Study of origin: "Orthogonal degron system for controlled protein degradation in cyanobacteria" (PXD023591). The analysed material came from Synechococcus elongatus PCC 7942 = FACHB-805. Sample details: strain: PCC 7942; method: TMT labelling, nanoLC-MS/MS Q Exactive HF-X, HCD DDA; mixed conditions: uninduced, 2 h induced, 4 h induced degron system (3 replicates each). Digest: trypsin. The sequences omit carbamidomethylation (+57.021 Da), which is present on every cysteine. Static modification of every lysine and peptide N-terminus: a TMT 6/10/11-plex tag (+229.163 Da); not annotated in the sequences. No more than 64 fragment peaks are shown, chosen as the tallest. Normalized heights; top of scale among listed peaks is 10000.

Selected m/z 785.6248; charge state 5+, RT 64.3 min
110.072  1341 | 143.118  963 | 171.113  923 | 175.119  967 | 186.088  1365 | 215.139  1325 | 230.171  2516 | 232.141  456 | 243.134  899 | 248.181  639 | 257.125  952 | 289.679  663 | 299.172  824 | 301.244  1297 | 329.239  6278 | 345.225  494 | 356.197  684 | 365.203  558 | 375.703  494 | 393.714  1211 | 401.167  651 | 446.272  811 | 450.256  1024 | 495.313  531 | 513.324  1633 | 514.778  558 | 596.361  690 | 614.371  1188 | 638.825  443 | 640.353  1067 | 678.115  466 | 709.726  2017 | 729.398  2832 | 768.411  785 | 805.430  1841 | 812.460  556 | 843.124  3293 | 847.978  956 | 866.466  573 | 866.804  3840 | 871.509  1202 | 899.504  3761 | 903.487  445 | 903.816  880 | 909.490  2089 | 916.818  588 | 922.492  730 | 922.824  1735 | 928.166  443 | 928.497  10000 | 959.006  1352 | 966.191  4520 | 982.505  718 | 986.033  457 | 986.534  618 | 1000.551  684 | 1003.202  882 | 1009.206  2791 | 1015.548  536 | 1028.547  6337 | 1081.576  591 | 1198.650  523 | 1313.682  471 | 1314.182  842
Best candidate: VPSTDGLELGQALTADRFEAGQKVDVQGHTIGR (confidence 0.99)
Chemical formula: C164[13C]8H281N47[15N]2O55; Calculated mass: 3923.0907 Da; Precursor error: -0.8 ppm; Bonds covered: 23 of 32; Source protein: Large ribosomal subunit protein uL3 (rplC, Q31L07); Location: 85-117; Neutral mass: 3923.088 Da
Peak labels: y24(3+) (928.497); b8 (1028.547); b1 (329.239); y25(3+) (966.191); y22(3+) (866.804); b7 (899.504); y21(3+) (843.124); b5 (729.398); y26(3+) (1009.206); whole tag (230.171); y23(3+) (909.490); y17(3+) (709.726); y20(3+) (805.430); b3 (513.324); int(GQ) (186.088); imm(H) (110.072); int(LT) (215.139); a1 (301.244); a7 (871.509); b4 (614.371); y6 (640.353); y1 (175.119); int(GL-CO) (143.118); y14(2+) (847.978); int(GQA) (257.125); int(GL) (171.113); int(LE) (243.134); int(LGQ) (299.172); y4 (446.272); y7 (768.411); y9 (982.505); b4-H2O (596.361); a8 (1000.551); int(PSTD) (401.167); y16(2+) 13C (986.534); y10 (1081.576); y13(2+) (812.460); b3-H2O (495.313); b10 (1198.650); y7-H2O(2+) (375.703); y3 (345.225); y16(2+) (986.033); y2 (232.141); y15-H2O(2+) (903.487)